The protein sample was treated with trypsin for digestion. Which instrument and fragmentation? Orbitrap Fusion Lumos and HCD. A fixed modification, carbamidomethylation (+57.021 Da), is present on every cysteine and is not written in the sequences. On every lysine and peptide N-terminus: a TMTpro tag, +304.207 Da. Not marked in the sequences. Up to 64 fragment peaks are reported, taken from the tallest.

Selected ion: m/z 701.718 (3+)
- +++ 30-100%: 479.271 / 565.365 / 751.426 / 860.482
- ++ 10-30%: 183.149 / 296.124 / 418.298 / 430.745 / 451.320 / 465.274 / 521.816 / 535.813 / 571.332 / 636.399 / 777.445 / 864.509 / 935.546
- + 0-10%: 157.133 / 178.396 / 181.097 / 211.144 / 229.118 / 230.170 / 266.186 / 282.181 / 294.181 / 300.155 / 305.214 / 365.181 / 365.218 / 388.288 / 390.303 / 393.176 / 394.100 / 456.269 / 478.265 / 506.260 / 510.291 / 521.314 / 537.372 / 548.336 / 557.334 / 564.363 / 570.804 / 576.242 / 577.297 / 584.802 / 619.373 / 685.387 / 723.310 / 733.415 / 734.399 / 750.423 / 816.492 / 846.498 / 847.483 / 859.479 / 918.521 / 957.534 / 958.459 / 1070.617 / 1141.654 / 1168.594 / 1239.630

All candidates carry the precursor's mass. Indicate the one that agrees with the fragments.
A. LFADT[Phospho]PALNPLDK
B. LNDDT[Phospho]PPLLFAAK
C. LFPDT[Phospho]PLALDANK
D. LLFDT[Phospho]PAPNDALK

The answer is C. Looking at matched b and y ions, we get 5 for A, 2 for B, 11 for C and 4 for D.

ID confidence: 99%
Peak annotations:
| m/z | ion |
|---|---|
| 183.149 | internal-PL-CO |
| 211.144 | internal-PL |
| 229.118 | internal-LD |
| 282.181 | internal-PLA |
| 300.155 | internal-ALD |
| 305.214 | intact tag |
| 390.303 | a1 |
| 394.100 | internal-PDT[Phospho] |
| 418.298 | b1 |
| 451.320 | y1 |
| 510.291 | internal-PLALD |
| 537.372 | a2 |
| 548.336 | y2-NH3 |
| 565.365 | b2 |
| 619.373 | y3-NH3 |
| 636.399 | y3 |
| 733.415 | y4-H2O |
| 734.399 | y4-NH3 |
| 751.426 | y4 |
| 777.445 | b4 |
| 846.498 | y5-H2O |
| 847.483 | y5-NH3 |
| 860.482 | b5-H3PO4 |
| 864.509 | y5 |
| 918.521 | y6-NH3 |
| 935.546 | y6 |
| 957.534 | b6-H3PO4 |
| 958.459 | b5 |
| 1070.617 | b7-H3PO4 |
| 1141.654 | b8-H3PO4 |
| 1168.594 | b7 |
| 1239.630 | b8 |